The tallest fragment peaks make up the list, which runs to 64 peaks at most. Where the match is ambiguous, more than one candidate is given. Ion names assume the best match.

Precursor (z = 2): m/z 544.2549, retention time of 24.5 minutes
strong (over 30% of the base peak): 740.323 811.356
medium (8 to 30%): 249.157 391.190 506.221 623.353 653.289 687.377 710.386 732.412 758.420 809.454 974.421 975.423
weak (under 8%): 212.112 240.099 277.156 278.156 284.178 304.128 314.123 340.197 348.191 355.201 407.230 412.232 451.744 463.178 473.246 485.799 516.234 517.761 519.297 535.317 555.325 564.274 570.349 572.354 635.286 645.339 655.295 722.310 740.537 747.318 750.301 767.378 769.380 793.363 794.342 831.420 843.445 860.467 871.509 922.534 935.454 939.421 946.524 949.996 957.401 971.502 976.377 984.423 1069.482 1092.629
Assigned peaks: {"y3 +SER": 391.190, "y4 +D": 506.221, "y5 +F": 653.289, "y6 +S": 740.323, "y7 +A": 811.356, "y8 +Y": 974.421, "b2 +LY": 277.156, "b3 +A": 348.191, "y5-H2O": 635.286, "y6-H2O": 722.310, "y7-NH3": 794.342, "y8-NH3": 957.401, "b5-H2O": 564.274, "a2": 249.157}
Proposed sequence: LYASFDSER
Est. probability: 0.99
Modified residues: none
Monoisotopic mass: 1086.4982 Da
Bonds covered: 6 of 8
Probably co-isolated: ESIADGQVLR [z=2] - b5 516.234, y5 572.354, y6 687.377, y7 758.420

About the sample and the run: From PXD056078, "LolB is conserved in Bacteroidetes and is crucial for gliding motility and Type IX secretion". Sample from Flavobacterium johnsoniae. For digestion, trypsin was used. Run on timsTOF Pro.